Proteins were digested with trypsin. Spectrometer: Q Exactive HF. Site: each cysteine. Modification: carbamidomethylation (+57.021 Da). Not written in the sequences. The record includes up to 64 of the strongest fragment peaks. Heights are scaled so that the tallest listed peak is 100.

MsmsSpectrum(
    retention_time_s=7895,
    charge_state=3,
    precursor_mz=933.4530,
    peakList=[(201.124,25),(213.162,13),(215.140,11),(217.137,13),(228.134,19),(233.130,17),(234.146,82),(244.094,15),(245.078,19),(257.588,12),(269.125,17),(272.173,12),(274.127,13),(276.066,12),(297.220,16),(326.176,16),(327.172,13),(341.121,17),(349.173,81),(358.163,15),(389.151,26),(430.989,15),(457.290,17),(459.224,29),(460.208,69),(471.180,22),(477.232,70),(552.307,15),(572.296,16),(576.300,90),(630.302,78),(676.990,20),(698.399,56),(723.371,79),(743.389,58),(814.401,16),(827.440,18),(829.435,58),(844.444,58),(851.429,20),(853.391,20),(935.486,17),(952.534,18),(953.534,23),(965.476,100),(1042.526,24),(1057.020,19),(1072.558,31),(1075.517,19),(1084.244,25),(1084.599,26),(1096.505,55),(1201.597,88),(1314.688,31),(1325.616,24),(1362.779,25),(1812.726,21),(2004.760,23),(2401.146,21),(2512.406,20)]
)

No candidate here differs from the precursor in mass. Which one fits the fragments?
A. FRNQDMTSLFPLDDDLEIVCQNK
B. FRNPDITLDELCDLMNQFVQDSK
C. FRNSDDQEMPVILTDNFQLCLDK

Result: B, FRNPDITLDELCDLMNQFVQDSK.

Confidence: secure, 99%
Explained peaks: y8 965.476 | y5 576.300 | b10 1201.597 | y2 234.146 | y3 349.173 | y6 723.371 | b5 630.302 | y4 477.232 | y4-NH3 460.208 | b6 743.389 | b7 844.444 | y9 1096.505 | b11 1314.688 | b9 1072.558 | y4-H2O 459.224 | int(LCD) 389.151 | y7 851.429 | int(DE) 245.078 | int(VQ) 228.134 | int(PDI) 326.176 | int(QD) 244.094 | int(LDE) 358.163 | int(CD) 276.066 | int(IT) 215.140